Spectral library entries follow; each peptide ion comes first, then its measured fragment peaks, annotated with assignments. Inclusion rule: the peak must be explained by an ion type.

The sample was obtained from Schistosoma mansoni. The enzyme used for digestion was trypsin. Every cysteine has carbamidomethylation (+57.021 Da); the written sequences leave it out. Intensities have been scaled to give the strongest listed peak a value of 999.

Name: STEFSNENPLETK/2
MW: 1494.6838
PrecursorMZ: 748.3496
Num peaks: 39
120.081 319 Imm-F
129.102 229 y1-H2O
130.086 117 y1-NH3
147.112 108 y1
161.092 237 a2
171.076 652 b2-H2O
183.150 45 internal-PL-CO
189.087 205 b2
202.082 41 internal-SN
203.103 54 internal-TE-CO
207.113 52 internal-FS-CO
211.144 62 internal-PL
213.087 59 internal-TE-H2O
230.150 52 y2-H2O
231.098 84 internal-TE
235.108 76 internal-FS
244.092 72 internal-NE
248.160 426 y2
249.123 119 internal-EF-CO
259.107 37 internal-EF-H2O
277.118 40 internal-EF
300.119 596 b3-H2O
318.129 175 b3
340.187 139 internal-PLE
359.191 197 y3-H2O
377.202 142 y3
437.201 40 a4
454.228 66 internal-ENPL
465.199 38 b4
569.330 124 y5-H2O
587.340 915 y5
701.379 352 y6
812.415 60 y7-H2O
830.422 191 y7
944.465 304 y8
1013.494 178 y9-H2O
1031.500 999 y9
1178.565 640 y10
1307.608 69 y11
Match probability: 99%

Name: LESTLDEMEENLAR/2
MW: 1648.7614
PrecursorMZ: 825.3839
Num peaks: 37
158.093 11 y1-NH3
161.092 34 internal-ST-CO
171.077 39 internal-ST-H2O
175.119 162 y1
189.087 60 internal-ST
199.071 21 internal-ES-H2O
201.124 35 internal-LD-CO
215.139 393 a2
217.082 20 internal-ES
229.118 30 internal-LD
243.134 348 b2
245.077 27 internal-DE
246.156 68 y2
312.155 57 b3-H2O
330.166 70 b3
358.161 29 internal-LDE
359.241 33 y3
413.202 106 b4-H2O
417.197 27 internal-STLD
431.213 19 b4
456.256 19 y4-NH3
473.283 133 y4
584.315 10 y5-H2O
602.326 196 y5
713.356 12 y6-H2O
731.367 293 y6
862.409 411 y7
973.436 115 y8-H2O
991.450 498 y8
1088.463 27 y9-H2O
1089.450 64 y9-NH3
1106.479 999 y9
1219.562 458 y10
1320.610 170 y11
1390.615 12 y12-NH3
1407.642 543 y12
1519.667 13 y13-NH3
Match probability: 90%

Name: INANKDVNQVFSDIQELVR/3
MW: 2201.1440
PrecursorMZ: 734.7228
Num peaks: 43
158.092 15 y1-NH3
175.119 77 y1
186.088 15 internal-NA
200.140 21 a2
207.113 17 internal-FS-CO
211.108 25 b2-NH3
228.134 108 b2
235.107 16 internal-FS
243.109 36 internal-NQ
257.161 10 y2-NH3
258.109 12 internal-QE
274.187 29 y2
299.171 24 b3
332.124 12 internal-FSD-H2O
342.177 13 internal-VNQ
350.135 16 internal-FSD
371.193 16 internal-IQE
387.272 43 y3
413.214 11 b4
435.226 12 b8++
457.205 12 internal-DVNQ
516.314 58 y4
627.346 12 y5-NH3
639.311 18 b6-NH3
644.373 176 y5
656.334 21 b6
738.378 22 b7-NH3
755.404 61 b7
757.456 266 y6
852.423 32 b8-NH3
869.449 108 b8
872.484 214 y7
886.478 12 y15-H2O++
959.516 518 y8
980.478 51 b9-NH3
997.506 112 b9
1088.572 59 y9-H2O
1096.571 22 b10
1106.583 999 y9
1205.648 182 y10
1333.714 16 y11
1447.754 30 y12
1546.824 17 y13
Match probability: 99%

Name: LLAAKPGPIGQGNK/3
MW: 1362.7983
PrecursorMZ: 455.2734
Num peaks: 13
101.071 27 Imm-Q
129.102 999 y1-H2O
130.087 29 y1-NH3
147.113 65 y1
199.181 313 a2
227.176 47 b2
252.134 15 y5++
261.156 14 y2
503.258 86 y5
713.394 93 y7
770.415 112 y8
850.449 43 y9-NH3
867.469 821 y9
Match probability: 99%